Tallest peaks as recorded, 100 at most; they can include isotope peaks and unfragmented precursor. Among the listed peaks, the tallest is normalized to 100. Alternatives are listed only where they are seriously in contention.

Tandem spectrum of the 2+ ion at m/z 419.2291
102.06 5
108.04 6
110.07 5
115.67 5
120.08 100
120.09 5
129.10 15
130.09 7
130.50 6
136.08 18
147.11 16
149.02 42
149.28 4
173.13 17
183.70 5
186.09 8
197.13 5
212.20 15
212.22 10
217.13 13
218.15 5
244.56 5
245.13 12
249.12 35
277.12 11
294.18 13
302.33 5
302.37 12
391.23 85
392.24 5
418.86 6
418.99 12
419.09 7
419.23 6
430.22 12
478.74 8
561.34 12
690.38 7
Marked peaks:
y1 +K	147.11
y2 +F	294.18
y3 +P	391.23
y5 +AV	561.34
y6 +E	690.38
b2 +FE	277.12
y1-H2O	129.10
y1-NH3	130.09
a2	249.12
p++	419.23
int VP	197.13
int PF-CO	217.13
int PF	245.13
imm. E	102.06
imm. F	120.08
Peptide matches:
1) FEAVPFK: 0.99
Mods: none
Chemical formula: C42H60N8O10
Error: +0.5 ppm
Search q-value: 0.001
Protein: Phosphatidylinositol 4-kinase STT4 (STT4, P37297)
Protein's organism: Saccharomyces cerevisiae
Measured neutral mass: 836.444 Da
Order not fixed by the main ion series: A3-V4

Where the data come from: The sample comes from Saccharomyces cerevisiae. Experimental condition: material: isolated mitochondria; extract: digitonin-solubilised protein complexes, blue native gel slice; fraction: gel slice 113. The peptides result from digestion with trypsin. Analysis was carried out on Orbitrap Exploris 480.